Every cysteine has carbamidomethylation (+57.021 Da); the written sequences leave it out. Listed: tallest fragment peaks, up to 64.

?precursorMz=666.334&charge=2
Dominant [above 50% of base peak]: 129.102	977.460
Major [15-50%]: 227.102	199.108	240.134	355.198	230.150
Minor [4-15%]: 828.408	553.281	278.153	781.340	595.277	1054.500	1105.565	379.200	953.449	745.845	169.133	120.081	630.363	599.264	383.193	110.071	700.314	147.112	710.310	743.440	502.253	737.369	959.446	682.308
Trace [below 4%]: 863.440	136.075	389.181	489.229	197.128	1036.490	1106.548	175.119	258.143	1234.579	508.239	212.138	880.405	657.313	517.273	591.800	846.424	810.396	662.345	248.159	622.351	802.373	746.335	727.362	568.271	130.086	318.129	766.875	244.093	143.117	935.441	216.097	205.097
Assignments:
169.133: int. PV-CO
197.128: int. PV
199.108: a2
212.138: int. TK-H2O
227.102: b2
230.150: int. TK
240.134: int. EK-H2O
258.143: int. EK
278.153: y2
318.129: int. SET
355.198: b3
379.200: y3
383.193: int. PVAD
489.229: y9^2+
508.239: y4
553.281: y10^2+
591.800: b11^2+
595.277: y5
599.264: int. PVADSE
622.351: b6
657.313: precursor-H2O^2+
710.310: y6
737.369: b7
781.340: y7
880.405: y8
935.441: b9-H2O
953.449: b9
959.446: y9-H2O
977.460: y9
1036.490: b10-H2O
1054.500: b10
1105.565: y10
1234.579: y11
Putative peptide: PEKPVADSETKM - very likely, 90%
Calculated mass: 1330.6439 Da
Matched intensity: 58%
Bonds covered: 11 of 11
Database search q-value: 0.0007
Taxon: Mus musculus
Precursor neutral mass: 1330.653 Da
Specificity: one end was not made by the enzyme
Order not shown by the fragments: none

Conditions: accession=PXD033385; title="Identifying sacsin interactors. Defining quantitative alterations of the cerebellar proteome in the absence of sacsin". Species in the dataset: Homo sapiens and Mus musculus. Sample conditions: strain: C57BL/6; material: cerebellum; genotype: Sacs knockout; extract: whole tissue lysate (8 M urea); method: Orbitrap Exploris 480. The sample was digested using trypsin. The fragmentation method was HCD.